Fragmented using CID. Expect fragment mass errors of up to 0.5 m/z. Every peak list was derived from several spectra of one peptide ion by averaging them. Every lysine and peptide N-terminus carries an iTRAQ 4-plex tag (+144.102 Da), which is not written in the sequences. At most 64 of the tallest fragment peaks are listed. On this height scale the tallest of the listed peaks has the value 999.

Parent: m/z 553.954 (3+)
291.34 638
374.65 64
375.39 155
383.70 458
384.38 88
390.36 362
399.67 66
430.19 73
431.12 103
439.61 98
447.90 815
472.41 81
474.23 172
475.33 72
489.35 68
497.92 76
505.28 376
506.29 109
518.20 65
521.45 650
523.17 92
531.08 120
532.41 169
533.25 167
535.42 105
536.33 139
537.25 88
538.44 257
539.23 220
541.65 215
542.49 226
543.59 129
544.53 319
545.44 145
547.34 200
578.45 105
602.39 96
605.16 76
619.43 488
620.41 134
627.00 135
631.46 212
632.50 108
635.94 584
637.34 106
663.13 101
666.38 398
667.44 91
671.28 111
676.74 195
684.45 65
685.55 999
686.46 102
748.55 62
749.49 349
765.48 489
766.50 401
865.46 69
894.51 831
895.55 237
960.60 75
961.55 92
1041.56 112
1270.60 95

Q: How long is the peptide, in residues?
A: Number of residues: 12.

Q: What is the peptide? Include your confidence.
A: YAGTEVEFNDVK
Match confidence: almost certain
Not ruled out: none found

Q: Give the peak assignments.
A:
y1+: 291.34
b6++ or y5++: 383.70
y2+: 390.36
b7++: 447.90
y7++: 497.92
y3+: 505.28
y3+ M+1: 506.29
b8++: 521.45
b9++: 578.45
y4-NH3+: 602.39
y4+: 619.43
y4+ M+1: 620.41
b10-H2O++: 627.00
b10++: 635.94
b5+: 666.38
b5+ M+1: 667.44
b11++: 685.55
y5-H2O+: 748.55
y5-NH3+: 749.49
b6+: 765.48
y5+: 766.50
b7+: 894.51
b8+: 1041.56
b10+: 1270.60

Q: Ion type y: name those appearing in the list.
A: y1, y2, y3, y4, y5 and y7.